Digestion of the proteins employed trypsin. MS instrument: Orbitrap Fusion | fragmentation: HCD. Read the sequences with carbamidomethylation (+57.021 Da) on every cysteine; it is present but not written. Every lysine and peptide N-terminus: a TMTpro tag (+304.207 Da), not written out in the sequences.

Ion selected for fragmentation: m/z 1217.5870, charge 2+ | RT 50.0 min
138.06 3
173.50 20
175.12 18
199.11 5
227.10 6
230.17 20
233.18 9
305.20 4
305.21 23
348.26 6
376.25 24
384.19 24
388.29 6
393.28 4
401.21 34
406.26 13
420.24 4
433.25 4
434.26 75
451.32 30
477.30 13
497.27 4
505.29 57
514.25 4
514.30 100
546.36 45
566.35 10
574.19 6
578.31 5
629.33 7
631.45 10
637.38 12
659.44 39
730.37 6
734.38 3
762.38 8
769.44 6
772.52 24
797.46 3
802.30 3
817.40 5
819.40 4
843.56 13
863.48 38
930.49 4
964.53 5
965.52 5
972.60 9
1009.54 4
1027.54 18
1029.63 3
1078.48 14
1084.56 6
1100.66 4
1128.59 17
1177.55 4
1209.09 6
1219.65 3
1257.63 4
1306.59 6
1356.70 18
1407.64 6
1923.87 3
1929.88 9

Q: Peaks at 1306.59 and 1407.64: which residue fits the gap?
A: For a gap of 101.05, the match is threonine (T), with residue mass 101.05.

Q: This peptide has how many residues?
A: It contains 20 residues.

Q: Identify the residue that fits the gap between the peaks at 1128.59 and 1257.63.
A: The observed gap, 129.04, agrees with the residue mass of glutamate (E), 129.04.

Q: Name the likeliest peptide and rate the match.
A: EAPCGSGDVETPLSTDIPER, 99%

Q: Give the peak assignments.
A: y1 175.12; int TP 199.11; int PE 227.10; tag ion 305.21; y3-NH3 384.19; y3 401.21; a1 406.26; b1 434.26; a2 477.30; y4-NH3 497.27; b2 505.29; int PLSTD 514.25; y4 514.30; int PCGSGD 574.19; y5 629.33; y6 730.37; a4 734.38; b4 762.38; y7 817.40; b5 819.40; y8 930.49; y9 1027.54; b8 1078.48; y10 1128.59; b9 1177.55; y11 1257.63; b10 1306.59; y12 1356.70; b11 1407.64; y18 1929.88